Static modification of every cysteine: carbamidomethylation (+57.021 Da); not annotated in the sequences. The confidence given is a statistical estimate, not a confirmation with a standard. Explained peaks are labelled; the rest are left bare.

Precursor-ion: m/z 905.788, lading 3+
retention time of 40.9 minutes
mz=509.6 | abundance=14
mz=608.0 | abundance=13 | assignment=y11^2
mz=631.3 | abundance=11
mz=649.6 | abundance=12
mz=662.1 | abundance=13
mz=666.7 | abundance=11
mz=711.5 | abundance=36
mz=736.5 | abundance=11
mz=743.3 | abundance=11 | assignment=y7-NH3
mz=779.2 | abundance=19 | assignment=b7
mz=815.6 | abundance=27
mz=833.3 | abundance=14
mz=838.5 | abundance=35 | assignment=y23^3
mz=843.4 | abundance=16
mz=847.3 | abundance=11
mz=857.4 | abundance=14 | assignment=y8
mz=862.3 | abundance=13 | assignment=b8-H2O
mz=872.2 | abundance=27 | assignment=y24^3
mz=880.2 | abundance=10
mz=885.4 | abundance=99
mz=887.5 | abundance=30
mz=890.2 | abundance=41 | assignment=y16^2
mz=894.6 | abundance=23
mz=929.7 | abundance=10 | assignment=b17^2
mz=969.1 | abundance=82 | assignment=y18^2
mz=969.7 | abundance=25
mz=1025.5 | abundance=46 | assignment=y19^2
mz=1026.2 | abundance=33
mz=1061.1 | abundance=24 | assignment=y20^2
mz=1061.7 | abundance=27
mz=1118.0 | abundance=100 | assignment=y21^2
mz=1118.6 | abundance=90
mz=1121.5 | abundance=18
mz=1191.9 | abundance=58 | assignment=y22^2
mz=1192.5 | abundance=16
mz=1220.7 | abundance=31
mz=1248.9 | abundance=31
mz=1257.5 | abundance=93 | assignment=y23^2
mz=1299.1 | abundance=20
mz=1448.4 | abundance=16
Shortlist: {"TTMFNALTGSSQYVGNWPGVTVEKK": 0.90}
Mods: none; Chemical formula: C121H187N31O38S; Cleavages seen: 10 of 24; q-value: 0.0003; Order taken from the database: T8-G9, S10-V14, G15-W17, P18-K25

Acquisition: The study's record names Acetobacterium wieringae and Anaerotignum neopropionicum DSM 3847. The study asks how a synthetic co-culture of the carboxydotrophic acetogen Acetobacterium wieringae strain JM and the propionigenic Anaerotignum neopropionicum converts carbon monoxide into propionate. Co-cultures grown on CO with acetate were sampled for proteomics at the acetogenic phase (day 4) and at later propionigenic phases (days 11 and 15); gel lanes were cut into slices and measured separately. Recorded for this sample: strain: Acetobacterium wieringae strain JM + Anaerotignum neopropionicum DSM 3847; material: cell pellet; treatment: carbon monoxide with 20 mM acetate; medium: basal medium with 1 mM formate, 0.1 g/L yeast extract, 20 mM acetate, CO/N2/CO2 (50:30:20) headspace; time: day 4; extract: SDS lysate, in-gel trypsin digest; fraction: gel slice 1. Protease: trypsin. MS2 spectra: CID, acquired on LTQ Orbitrap. Fragment m/z values are accurate only to about 0.5.